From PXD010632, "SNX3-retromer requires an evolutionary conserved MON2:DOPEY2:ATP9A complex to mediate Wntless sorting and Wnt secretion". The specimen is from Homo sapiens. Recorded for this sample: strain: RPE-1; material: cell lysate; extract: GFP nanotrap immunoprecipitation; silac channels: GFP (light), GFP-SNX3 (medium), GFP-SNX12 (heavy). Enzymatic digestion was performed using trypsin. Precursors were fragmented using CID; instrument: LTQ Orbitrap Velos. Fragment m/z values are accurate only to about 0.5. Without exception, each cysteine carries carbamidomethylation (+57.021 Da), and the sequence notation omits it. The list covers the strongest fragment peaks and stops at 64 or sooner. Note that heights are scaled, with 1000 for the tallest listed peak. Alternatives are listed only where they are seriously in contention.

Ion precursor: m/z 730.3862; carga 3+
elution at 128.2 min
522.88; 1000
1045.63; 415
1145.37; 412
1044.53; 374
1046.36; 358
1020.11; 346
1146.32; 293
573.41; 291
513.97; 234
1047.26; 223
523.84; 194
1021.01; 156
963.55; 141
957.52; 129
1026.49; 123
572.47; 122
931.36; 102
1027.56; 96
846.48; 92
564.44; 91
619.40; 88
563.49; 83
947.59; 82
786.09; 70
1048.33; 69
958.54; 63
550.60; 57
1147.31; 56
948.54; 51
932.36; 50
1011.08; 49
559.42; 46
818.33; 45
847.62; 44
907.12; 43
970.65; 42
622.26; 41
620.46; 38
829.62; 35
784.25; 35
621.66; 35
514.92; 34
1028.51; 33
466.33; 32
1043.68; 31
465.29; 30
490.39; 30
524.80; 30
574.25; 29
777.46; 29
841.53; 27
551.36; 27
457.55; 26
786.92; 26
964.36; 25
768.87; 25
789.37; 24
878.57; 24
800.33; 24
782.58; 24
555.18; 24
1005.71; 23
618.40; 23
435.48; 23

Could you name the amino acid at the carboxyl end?
Lysine, K.

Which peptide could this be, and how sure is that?
DFSHDDTLDVPTQVELLIK(+4.03) (90%)

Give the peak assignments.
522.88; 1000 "y9²⁺"
1045.63; 415 "unknown"
1145.37; 412 "b10"
1044.53; 374 "y9"
1046.36; 358 "b9"
1020.11; 346 "b18²⁺"
1146.32; 293 "b10 isotope"
573.41; 291 "b10²⁺"
513.97; 234 "y9-H2O²⁺"
1047.26; 223 "b9 isotope"
523.84; 194 "unknown"
1021.01; 156 "unknown"
963.55; 141 "b17²⁺"
957.52; 129 "unknown"
1026.49; 123 "unknown"
572.47; 122 "y10²⁺"
931.36; 102 "b8"
1027.56; 96 "unknown"
846.48; 92 "y7"
564.44; 91 "b10-H2O²⁺"
619.40; 88 "y5"
563.49; 83 "y10-H2O²⁺"
947.59; 82 "y8"
786.09; 70 "unknown"
1048.33; 69 "unknown"
958.54; 63 "unknown"
550.60; 57 "unknown"
1147.31; 56 "unknown"
948.54; 51 "y8 isotope"
932.36; 50 "b8 isotope"
1011.08; 49 "unknown"
559.42; 46 "unknown"
818.33; 45 "b7"
847.62; 44 "y7 isotope"
907.12; 43 "unknown"
970.65; 42 "unknown"
622.26; 41 "unknown"
620.46; 38 "y5 isotope"
829.62; 35 "unknown"
784.25; 35 "unknown"
621.66; 35 "unknown"
514.92; 34 "unknown"
1028.51; 33 "unknown"
466.33; 32 "unknown"
1043.68; 31 "unknown"
465.29; 30 "unknown"
490.39; 30 "y4"
524.80; 30 "unknown"
574.25; 29 "unknown"
777.46; 29 "unknown"
841.53; 27 "unknown"
551.36; 27 "unknown"
457.55; 26 "unknown"
786.92; 26 "unknown"
964.36; 25 "unknown"
768.87; 25 "unknown"
789.37; 24 "unknown"
878.57; 24 "unknown"
800.33; 24 "unknown"
782.58; 24 "unknown"
555.18; 24 "unknown"
1005.71; 23 "unknown"
618.40; 23 "unknown"
435.48; 23 "unknown"

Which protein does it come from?
Serine/threonine-protein kinase mTOR (MTOR, P42345), residues 2512 to 2530.